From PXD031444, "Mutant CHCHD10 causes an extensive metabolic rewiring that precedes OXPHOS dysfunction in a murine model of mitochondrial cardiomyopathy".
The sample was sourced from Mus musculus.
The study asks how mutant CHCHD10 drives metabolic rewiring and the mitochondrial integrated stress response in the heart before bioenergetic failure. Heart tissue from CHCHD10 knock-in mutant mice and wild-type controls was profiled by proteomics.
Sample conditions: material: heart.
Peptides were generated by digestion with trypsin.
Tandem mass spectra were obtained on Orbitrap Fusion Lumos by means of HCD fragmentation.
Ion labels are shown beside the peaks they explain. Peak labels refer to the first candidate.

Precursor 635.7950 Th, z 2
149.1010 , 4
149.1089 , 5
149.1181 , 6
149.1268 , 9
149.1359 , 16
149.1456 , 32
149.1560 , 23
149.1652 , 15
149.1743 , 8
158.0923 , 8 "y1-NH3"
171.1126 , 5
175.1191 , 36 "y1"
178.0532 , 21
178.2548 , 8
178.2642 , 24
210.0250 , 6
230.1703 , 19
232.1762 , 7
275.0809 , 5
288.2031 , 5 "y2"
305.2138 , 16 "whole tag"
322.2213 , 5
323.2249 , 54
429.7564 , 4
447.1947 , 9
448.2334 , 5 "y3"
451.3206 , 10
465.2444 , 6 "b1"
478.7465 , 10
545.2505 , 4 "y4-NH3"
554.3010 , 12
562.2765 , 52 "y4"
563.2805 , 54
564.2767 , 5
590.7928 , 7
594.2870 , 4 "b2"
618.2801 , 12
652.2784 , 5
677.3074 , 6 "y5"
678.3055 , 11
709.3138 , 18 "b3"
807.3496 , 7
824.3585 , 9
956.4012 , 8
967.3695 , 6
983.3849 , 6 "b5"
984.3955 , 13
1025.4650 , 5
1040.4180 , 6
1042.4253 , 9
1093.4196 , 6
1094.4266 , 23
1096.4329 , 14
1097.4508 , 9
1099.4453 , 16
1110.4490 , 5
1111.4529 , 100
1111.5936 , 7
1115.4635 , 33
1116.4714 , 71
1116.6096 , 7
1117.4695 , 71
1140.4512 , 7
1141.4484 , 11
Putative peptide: [+304.2071]-C[+57.0215]EDNC[+57.0215]IR 90%
Modifications: a TMTpro tag on the N-terminus, carbamidomethylation on C1 and carbamidomethylation on C5
Precursor error: -0.9 ppm
Explained intensity: 16%
Bond coverage: 6 of 6
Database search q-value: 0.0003
Observed mass: 1269.575 Da